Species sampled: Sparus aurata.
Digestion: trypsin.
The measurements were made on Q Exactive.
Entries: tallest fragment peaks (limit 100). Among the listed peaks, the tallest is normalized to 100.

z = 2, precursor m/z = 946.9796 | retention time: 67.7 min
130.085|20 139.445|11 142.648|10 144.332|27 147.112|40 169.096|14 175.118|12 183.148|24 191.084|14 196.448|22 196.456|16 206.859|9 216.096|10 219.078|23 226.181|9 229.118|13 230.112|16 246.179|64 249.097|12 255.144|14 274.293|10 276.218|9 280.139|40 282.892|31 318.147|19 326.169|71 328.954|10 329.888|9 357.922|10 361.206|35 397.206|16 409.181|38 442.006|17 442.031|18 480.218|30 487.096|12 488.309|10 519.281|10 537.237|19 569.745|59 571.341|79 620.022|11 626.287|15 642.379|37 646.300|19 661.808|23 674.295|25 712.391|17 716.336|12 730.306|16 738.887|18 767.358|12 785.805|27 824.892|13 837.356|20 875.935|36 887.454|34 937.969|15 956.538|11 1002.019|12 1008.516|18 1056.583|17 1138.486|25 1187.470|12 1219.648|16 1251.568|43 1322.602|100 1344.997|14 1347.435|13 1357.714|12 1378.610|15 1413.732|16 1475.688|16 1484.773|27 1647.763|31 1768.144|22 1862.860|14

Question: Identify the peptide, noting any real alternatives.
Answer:
#1 AAHEAGHYTAEIAPIDVK (99%)

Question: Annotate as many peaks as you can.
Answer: y1-NH3 = 130.085; y1 = 147.112; int AP = 169.096; int ID = 229.118; y2 = 246.179; b3 = 280.139; int PID = 326.169; y3 = 361.206; int APID = 397.206; b4 = 409.181; b5 = 480.218; b6 = 537.237; b11^2+ = 569.745; y5 = 571.341; b12^2+ = 626.287; y6 = 642.379; a7 = 646.300; b13^2+ = 661.808; b7 = 674.295; b8 = 837.356; y16^2+ = 875.935; parent-H2O^2+ = 937.969; y10 = 1056.583; b11 = 1138.486; y11 = 1219.648; b12 = 1251.568; b13 = 1322.602; y13 = 1413.732; y14 = 1484.773; b16 = 1647.763

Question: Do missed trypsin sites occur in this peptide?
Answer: Missed cleavages: none.